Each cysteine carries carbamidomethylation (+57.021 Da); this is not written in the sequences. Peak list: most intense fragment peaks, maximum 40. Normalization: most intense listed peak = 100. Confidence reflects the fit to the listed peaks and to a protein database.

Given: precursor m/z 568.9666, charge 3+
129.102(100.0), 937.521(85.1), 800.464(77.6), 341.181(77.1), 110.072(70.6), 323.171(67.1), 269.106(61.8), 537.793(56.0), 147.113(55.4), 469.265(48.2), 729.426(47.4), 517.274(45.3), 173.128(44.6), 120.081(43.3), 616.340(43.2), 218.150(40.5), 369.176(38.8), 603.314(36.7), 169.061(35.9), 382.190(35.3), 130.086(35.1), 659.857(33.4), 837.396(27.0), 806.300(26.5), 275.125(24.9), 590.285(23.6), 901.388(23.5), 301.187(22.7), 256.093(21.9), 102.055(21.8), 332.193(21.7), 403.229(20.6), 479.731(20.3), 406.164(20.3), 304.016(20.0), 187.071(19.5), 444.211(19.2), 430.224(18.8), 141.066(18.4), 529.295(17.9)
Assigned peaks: 147.113 -> y1, 218.150 -> y2, 332.193 -> y3, 403.229 -> y4, 517.274 -> y5, 616.340 -> y6, 729.426 -> y7, 800.464 -> y8, 937.521 -> y9, 469.265 -> y9++, 537.793 -> y10++, 603.314 -> y11++, 659.857 -> y12++, 187.071 -> b2, 129.102 -> y1-H2O, 130.086 -> y1-NH3, 169.061 -> b2-H2O, 256.093 -> b3-H2O, 369.176 -> b4-H2O, 444.211 -> b8-H2O++, 479.731 -> b9-H2O++, 102.055 -> a1, 269.106 -> internal MH, 275.125 -> internal HH, 382.190 -> internal IMH, 406.164 -> internal MHH, 110.072 -> Imm-H
Potential peptides: {"EGSIIMHHALVNANAK": 0.99}
Modified residues: none | Chemical formula: C73H121N23O22S | Monoisotopic mass: 1703.8777 Da | Bonds covered: 13 of 15 | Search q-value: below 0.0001 | Neutral mass: 1703.878 Da | Order not shown by the fragments: E1-G2, S3-I4

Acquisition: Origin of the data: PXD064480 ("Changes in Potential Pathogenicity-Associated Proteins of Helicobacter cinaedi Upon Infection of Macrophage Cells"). Material from Helicobacter cinaedi CCUG 18818 = ATCC BAA-847 was analysed. The digesting enzyme was trypsin. Recorded on Q Exactive HF.